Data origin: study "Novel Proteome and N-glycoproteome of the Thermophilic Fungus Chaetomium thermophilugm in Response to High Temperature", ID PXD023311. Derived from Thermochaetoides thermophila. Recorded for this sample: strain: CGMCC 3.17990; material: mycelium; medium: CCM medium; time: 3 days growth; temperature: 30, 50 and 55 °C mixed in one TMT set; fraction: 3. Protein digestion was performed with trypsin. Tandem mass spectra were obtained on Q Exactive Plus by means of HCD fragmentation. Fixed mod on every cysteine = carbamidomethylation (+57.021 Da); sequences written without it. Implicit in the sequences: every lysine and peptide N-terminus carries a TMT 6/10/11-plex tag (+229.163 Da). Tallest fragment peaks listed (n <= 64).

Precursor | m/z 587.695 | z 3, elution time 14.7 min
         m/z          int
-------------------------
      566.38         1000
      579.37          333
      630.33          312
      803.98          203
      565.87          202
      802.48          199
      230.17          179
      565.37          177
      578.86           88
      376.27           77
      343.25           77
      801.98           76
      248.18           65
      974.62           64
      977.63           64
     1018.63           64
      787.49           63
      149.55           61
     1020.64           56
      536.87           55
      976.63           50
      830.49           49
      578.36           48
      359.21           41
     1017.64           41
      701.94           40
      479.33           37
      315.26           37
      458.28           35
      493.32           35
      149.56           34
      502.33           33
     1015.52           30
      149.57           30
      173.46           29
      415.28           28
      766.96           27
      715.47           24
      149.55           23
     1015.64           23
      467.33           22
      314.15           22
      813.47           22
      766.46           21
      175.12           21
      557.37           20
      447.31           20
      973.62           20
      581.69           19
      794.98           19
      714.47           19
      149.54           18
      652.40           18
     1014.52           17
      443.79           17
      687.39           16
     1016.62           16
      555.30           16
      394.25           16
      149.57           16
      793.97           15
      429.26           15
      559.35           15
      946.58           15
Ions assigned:
- 376.27: y1 +K
- 467.33: y4²⁺ +SIK
- 566.38: y6²⁺ +PT
- 652.40: y8²⁺ +GD
- 701.94: y9²⁺ +V
- 359.21: b1 +E
- 458.28: b2 +V
- 630.33: b4 +GD
- 557.37: y6-H2O²⁺
- 581.69: prec-H2O³⁺
- 230.17: whole tag
What it could be: {"EVGDPTSIKK": "confident"}
Modified residues: only the fixed ones | Elemental formula: C70[13C]12H140N15[15N]3O23 | Share of listed intensity explained: 39% | Backbone bonds with an ion: 5 of 9 | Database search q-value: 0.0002 | Organism: Chaetomium thermophilum | Measured neutral mass: 1760.063 Da | Residues the ladder does not order: G3-D4, P5-T6, S7-K9